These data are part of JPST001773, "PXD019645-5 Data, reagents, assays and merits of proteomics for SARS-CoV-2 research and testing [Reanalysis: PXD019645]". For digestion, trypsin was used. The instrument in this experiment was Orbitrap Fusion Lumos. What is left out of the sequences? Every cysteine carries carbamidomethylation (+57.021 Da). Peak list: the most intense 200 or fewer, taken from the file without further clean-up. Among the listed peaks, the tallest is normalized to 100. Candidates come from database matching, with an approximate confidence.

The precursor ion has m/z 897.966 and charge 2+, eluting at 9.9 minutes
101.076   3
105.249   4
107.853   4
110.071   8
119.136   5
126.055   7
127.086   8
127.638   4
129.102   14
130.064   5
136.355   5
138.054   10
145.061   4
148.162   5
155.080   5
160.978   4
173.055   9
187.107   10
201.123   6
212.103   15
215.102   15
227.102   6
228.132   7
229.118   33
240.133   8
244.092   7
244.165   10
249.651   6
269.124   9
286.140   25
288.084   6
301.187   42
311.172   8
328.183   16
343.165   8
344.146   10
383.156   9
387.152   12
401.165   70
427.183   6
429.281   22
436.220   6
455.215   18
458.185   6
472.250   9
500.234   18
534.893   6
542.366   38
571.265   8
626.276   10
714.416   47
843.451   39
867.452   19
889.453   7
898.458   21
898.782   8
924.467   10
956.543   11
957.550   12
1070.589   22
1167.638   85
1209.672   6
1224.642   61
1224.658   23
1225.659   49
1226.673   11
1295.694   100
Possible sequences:
1) GDLDVAGPNLEGDLKGPK: very strong, 99%
Formula: C77H127N21O28
Theoretical neutral mass: 1793.9159 Da
Ion assignments: {"127.086": "int(GP-CO)", "129.102": "y1-H2O", "145.061": "a2", "155.080": "int(GP)", "173.055": "b2", "187.107": "int(DV-CO)", "201.123": "int(DL-CO)", "212.103": "int(PN)", "215.102": "int(DV)", "228.132": "int(NL)", "229.118": "int(DL)", "244.165": "y2", "269.124": "int(GPN)", "286.140": "b3", "301.187": "y3", "344.146": "int(DLD)", "383.156": "b4-H2O", "401.165": "b4", "429.281": "y4", "500.234": "b5", "542.366": "y5", "571.265": "b6", "626.276": "int(PNLEGD)", "714.416": "y7", "843.451": "y8", "889.453": "p-NH3++", "956.543": "y9", "957.550": "y9 13C", "1070.589": "y10", "1167.638": "y11", "1224.658": "y12", "1295.694": "y13"}